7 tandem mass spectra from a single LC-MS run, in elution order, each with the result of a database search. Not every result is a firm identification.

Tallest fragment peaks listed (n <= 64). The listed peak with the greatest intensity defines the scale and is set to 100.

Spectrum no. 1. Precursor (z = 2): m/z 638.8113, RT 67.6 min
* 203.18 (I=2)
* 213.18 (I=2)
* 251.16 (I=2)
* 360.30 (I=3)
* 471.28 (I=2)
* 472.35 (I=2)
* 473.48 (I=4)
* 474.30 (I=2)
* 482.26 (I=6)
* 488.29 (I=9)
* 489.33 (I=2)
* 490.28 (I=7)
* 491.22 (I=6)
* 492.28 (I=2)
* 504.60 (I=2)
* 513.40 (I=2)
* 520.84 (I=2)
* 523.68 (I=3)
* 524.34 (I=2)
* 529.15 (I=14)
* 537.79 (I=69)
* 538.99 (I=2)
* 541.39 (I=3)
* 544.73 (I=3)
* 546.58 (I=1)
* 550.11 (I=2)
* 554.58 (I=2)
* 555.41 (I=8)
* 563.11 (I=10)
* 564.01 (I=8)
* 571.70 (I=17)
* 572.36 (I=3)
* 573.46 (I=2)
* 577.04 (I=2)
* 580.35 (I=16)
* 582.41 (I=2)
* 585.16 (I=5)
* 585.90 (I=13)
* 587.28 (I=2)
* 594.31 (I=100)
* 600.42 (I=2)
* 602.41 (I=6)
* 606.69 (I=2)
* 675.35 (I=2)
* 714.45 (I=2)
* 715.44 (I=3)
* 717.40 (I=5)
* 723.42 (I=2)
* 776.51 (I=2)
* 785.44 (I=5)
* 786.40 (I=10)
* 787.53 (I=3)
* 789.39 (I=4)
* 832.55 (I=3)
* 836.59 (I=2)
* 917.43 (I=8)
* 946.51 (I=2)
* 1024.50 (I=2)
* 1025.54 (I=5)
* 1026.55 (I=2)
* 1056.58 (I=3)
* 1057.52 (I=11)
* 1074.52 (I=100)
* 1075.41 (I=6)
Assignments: 1074.52 [b9+], 1057.52 [b9-NH3+], 488.29 [b4+], 917.43 [y8+], 602.41 [b5+], 1075.41 [b9+ M+1], 717.40 [b6+], 789.39 [y7+], 832.55 [b7+], 360.30 [b3+], 1056.58 [b9-H2O+], 675.35 [y6+], 489.33 [b4+ M+1], 946.51 [b8+], 203.18 [y2+]
Plausible peptides: {"LVFQNDDNQIA": "almost certain, 99%"}

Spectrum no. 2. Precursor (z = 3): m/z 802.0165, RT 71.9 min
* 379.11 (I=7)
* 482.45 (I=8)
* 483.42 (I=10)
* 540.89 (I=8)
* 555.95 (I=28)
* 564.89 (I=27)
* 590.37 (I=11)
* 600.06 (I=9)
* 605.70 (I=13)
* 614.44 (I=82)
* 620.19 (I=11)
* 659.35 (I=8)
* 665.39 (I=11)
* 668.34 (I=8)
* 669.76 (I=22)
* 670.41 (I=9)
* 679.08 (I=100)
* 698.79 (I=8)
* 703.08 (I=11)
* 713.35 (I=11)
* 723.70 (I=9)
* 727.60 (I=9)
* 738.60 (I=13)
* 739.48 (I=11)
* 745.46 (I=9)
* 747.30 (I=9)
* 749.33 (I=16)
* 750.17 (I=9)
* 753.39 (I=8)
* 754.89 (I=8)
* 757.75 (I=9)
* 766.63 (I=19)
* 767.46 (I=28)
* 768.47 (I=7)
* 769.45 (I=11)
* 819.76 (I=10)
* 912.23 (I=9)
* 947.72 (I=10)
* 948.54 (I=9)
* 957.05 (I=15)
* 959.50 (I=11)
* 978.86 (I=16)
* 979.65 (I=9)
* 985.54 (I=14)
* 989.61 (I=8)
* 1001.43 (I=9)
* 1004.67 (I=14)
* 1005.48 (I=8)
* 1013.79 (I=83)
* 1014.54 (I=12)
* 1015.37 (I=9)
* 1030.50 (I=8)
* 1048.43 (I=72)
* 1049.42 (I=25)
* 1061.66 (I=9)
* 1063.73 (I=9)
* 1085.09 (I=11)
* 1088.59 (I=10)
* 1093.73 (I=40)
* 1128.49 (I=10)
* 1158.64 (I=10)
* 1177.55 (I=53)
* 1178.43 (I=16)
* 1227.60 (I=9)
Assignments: 679.08 [b11++], 1013.79 [b17++], 614.44 [b10++], 1048.43 [y9+], 1177.55 [y10+], 1093.73 [b18++], 767.46 [b6+], 564.89 [b9++], 1049.42 [y9+ M+1], 749.33 [b6-H2O+], 1178.43 [y10+ M+1], 957.05 [b16++], 1004.67 [b17-H2O++], 620.19 [b5+], 483.42 [b8++], 1128.49 [b9+], 727.60 [b12++], 750.17 [b6-H2O+ M+1], 1227.60 [b10+], 1030.50 [y9-H2O+], 379.11 [y3+], 768.47 [b6+ M+1]
Plausible peptides: {"HQPQEFPTYVEPTNDEIC(+57.02)EA": "almost certain, 99%"}

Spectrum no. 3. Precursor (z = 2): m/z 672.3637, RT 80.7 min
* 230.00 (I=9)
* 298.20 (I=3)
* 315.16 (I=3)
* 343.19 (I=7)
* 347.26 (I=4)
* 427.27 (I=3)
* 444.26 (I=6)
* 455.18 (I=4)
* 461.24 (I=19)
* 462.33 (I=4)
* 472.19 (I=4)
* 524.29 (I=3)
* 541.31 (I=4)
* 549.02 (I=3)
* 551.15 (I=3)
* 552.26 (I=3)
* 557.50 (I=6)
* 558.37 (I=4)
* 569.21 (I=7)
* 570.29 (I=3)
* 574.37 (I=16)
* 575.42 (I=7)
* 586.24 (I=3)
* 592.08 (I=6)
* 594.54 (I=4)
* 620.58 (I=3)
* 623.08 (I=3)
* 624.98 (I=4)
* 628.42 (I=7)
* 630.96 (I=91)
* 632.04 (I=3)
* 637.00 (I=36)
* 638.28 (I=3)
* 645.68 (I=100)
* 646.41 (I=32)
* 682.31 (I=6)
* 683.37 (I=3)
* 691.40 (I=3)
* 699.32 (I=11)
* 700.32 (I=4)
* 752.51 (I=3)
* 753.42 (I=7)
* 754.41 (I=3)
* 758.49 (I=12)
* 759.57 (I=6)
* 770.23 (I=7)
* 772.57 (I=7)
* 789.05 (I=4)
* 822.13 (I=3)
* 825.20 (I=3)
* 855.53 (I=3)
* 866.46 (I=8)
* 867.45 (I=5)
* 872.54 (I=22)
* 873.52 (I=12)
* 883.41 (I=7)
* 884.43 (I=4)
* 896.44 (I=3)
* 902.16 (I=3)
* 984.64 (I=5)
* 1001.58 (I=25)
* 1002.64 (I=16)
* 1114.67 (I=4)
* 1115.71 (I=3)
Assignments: 1001.58 [y9+], 872.54 [y8+], 461.24 [y4+], 574.37 [y5+], 1002.64 [y9+ M+1], 758.49 [y7+], 873.52 [y8+ M+1], 699.32 [b6+], 230.00 [b2+], 866.46 [b8-NH3+], 883.41 [b8+], 569.21 [b5-NH3+], 575.42 [y5+ M+1], 628.42 [y6-NH3+], 343.19 [b3+], 753.42 [b7-NH3+], 759.57 [y7+ M+1], 682.31 [b6-NH3+], 984.64 [y9-NH3+], 867.45 [b8-NH3+ M+1], 472.19 [b4+], 1114.67 [y10+], 884.43 [b8+ M+1], 347.26 [y3+], 700.32 [b6+ M+1], 455.18 [b4-NH3+], 462.33 [y4+ M+1], 570.29 [b5-NH3+ M+1], 754.41 [b7-NH3+ M+1], 1115.71 [y10+ M+1], 683.37 [b6-NH3+ M+1], 586.24 [b5+], 315.16 [a3+]
Plausible peptides: {"NN(+0.98)IENLAINSLK": "more likely than not, 70%", "N(+0.98)NIENLAINSLK": "less likely, 25%"}
Too few site-determining ions to place the modification firmly.

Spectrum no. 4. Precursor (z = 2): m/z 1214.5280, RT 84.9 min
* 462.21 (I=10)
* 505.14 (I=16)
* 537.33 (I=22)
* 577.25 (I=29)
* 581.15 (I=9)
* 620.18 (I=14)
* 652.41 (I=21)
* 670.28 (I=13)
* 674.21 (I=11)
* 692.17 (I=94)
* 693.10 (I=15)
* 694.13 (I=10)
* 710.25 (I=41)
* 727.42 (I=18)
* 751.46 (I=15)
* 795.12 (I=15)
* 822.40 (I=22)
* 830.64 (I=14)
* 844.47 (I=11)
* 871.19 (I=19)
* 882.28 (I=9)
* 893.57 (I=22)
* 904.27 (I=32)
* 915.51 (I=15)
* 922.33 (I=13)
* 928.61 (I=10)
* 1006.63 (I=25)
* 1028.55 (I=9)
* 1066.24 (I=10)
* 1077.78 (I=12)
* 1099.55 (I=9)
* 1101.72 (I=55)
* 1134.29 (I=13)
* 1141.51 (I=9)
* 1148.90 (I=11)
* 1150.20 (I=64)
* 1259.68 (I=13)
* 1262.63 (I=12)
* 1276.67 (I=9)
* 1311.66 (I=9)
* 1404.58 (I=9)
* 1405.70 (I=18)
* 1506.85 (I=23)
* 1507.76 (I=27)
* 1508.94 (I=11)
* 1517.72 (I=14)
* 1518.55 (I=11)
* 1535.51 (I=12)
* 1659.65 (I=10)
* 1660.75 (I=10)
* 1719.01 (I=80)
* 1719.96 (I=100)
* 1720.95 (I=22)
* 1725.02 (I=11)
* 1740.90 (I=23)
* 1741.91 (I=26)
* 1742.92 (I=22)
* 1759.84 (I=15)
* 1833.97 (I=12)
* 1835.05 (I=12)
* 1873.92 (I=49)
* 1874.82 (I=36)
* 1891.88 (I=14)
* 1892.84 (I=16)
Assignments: -
Plausible peptides: no reliable match

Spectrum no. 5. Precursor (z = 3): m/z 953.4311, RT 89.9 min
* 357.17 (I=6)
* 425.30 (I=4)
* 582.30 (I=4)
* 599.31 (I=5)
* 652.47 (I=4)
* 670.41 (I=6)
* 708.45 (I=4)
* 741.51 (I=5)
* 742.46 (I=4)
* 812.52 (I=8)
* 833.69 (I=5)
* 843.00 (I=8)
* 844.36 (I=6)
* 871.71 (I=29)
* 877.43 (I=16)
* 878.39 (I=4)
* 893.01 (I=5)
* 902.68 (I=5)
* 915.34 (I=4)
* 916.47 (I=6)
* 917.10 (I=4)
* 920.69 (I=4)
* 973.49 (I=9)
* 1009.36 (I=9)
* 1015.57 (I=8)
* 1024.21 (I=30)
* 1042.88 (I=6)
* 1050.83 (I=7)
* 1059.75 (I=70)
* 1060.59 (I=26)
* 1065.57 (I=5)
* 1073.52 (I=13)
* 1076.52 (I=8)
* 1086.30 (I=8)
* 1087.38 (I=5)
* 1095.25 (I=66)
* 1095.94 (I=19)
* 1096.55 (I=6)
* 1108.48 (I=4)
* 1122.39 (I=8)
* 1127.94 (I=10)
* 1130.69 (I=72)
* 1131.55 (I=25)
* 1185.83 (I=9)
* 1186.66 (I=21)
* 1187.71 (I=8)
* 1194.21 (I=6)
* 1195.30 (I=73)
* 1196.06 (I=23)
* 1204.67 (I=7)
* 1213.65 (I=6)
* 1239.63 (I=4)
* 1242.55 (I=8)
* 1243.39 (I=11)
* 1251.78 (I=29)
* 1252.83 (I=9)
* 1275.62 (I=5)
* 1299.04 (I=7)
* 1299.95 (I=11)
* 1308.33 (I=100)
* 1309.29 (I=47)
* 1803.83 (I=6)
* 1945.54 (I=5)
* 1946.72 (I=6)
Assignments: -
Plausible peptides: no confident match

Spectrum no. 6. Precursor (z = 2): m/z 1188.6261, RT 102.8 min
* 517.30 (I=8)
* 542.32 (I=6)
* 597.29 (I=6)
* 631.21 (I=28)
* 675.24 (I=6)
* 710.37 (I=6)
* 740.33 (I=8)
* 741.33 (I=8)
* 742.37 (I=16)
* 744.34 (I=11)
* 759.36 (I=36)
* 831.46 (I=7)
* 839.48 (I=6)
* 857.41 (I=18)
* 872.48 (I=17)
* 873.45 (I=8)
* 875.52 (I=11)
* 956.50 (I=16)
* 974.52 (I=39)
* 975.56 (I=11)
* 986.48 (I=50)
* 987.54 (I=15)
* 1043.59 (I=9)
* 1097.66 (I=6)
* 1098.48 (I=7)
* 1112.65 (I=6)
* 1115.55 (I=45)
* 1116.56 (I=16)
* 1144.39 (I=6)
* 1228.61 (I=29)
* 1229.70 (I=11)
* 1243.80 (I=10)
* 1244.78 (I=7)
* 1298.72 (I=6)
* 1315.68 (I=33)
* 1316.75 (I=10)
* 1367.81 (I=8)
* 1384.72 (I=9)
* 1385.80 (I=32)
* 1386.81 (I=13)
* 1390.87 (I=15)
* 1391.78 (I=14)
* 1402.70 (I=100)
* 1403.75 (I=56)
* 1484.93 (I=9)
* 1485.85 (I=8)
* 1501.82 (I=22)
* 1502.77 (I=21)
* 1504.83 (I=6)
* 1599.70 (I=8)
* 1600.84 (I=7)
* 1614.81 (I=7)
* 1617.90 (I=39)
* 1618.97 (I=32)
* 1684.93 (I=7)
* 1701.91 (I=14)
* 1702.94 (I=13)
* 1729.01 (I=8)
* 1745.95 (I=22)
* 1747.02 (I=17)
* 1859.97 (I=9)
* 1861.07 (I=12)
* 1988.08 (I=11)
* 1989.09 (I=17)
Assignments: 1402.70 [y12+], 1403.75 [y12+ M+1], 986.48 [y8+], 1115.55 [y9+], 1617.90 [b15+], 974.52 [b9+], 759.36 [y6+], 1315.68 [y11+], 1618.97 [b15+ M+1], 1228.61 [y10+], 631.21 [y5+], 1745.95 [b16+], 1501.82 [y13+], 1502.77 [y13+ M+1], 857.41 [b8-H2O+], 1747.02 [b16+ M+1], 872.48 [y7+], 956.50 [b9-H2O+ or y17-H2O++], 1116.56 [y9+ M+1], 742.37 [y6-NH3+ or y13-H2O++], 987.54 [y8+ M+1], 1390.87 [b13+], 1391.78 [b13+ M+1], 1701.91 [y15+], 1702.94 [y15+ M+1], 1861.07 [b17+ M+1], 975.56 [b9+ M+1], 1229.70 [y10+ M+1], 1988.08 [b18+], 744.34 [b7-H2O+], 875.52 [b8+], 1243.80 [b12-H2O+], 1316.75 [y11+ M+1], 1043.59 [b10-H2O+], 1384.72 [y12-H2O+], 1859.97 [b17+], 873.45 [y7+ M+1], 1729.01 [b16-NH3+], 517.30 [y4+], 1244.78 [b12-H2O+ M+1], 1098.48 [y9-NH3+], 1614.81 [y14+], 1684.93 [y15-NH3+], 1504.83 [b14+], 1097.66 [y9-H2O+], 675.24 [b6+], 1298.72 [y11-NH3+]
Plausible peptides: {"VIFSEVSLVSSLENIQNQQNK": "almost certain, 99%"}

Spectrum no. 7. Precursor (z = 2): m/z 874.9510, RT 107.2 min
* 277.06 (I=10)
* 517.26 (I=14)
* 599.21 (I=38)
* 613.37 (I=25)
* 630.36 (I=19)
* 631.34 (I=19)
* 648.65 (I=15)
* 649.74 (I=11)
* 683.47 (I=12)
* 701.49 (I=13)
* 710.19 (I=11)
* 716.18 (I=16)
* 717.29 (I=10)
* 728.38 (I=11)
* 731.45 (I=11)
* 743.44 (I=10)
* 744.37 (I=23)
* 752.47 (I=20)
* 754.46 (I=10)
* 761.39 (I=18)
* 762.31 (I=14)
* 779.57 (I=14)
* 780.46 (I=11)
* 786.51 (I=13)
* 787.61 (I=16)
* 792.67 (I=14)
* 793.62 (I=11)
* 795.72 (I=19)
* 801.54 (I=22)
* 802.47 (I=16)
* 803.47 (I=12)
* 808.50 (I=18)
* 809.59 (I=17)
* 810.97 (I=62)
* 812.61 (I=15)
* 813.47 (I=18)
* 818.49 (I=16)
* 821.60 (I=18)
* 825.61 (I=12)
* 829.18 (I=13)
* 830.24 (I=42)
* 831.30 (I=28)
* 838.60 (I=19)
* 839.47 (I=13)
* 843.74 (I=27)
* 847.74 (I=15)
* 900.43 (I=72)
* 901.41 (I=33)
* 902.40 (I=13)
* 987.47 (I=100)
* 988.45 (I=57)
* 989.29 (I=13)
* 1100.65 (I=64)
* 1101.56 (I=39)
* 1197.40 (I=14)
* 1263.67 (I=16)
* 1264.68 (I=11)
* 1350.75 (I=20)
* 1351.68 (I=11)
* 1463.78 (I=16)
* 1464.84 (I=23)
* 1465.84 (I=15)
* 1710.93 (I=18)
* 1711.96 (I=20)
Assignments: 987.47 [y9+], 900.43 [y8+], 1100.65 [y10+], 988.45 [y9+ M+1], 1101.56 [y10+ M+1], 901.41 [y8+ M+1], 744.37 [b7-NH3+], 1350.75 [y12+], 631.34 [b6-NH3+], 630.36 [b6-H2O+], 761.39 [b7+], 1263.67 [y11+], 1463.78 [y13+], 1351.68 [y12+ M+1], 1264.68 [y11+ M+1], 743.44 [b7-H2O+]
Plausible peptides: {"NGILSYISPSSFFTSK at M+1": "almost certain, 99%"}

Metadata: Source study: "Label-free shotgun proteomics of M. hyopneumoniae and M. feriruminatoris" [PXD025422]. Species in the dataset: Mesomycoplasma hyopneumoniae 232 and Mycoplasma feriruminatoris. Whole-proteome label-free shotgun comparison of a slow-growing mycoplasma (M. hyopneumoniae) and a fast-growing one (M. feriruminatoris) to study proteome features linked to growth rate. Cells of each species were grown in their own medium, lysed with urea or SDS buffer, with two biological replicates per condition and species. Protease used: trypsin. The instrument in this experiment was LTQ Orbitrap Velos; ions were fragmented by CID. Low-resolution MS/MS; allow 0.5 m/z on fragment masses.